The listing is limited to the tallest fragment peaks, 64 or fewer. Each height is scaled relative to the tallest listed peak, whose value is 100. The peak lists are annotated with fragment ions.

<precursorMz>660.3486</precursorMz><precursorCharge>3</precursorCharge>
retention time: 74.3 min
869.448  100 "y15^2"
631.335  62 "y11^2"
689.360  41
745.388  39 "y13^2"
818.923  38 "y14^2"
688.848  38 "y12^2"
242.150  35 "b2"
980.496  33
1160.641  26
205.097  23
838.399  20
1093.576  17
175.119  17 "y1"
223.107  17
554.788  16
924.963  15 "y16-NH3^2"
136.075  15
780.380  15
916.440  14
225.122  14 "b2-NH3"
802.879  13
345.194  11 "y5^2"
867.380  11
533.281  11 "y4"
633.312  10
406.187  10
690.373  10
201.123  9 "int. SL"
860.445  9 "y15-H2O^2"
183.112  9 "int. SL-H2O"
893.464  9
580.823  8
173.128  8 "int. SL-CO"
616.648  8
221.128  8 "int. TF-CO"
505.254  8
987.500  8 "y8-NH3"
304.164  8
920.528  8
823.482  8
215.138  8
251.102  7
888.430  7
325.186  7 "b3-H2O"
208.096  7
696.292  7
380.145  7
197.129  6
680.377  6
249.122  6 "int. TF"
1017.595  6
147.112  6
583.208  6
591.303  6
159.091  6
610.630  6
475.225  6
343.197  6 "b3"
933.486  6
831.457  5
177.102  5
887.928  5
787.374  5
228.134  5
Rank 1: LQTFLDGSLSIDRPNFR
Estimated confidence: 99%
Modified residues: none
Calculated mass: 1978.0272 Da
Intensity explained: 49%
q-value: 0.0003
From protein: Bee-milk protein (100123792, A0A7M7GGZ9)
Observed mass: 1978.024 Da
Residues whose order the peaks leave open: L1-Q2, G7-D12, P14-F16
Another precursor seems to contribute: FGVADSDGHLSLFQVAC[Carbamidomethyl]R (3+, m/z 660.32): b2 205.10, b3 304.16, y3 406.19, y4 505.25, y5 633.31, y6 780.38, y7 893.46, y8 980.50, y9 1093.58

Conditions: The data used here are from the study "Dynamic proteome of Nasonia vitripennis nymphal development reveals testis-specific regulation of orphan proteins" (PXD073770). organism=Nasonia vitripennis. Proteolytic enzyme: trypsin. The instrument in this experiment was Q Exactive HF.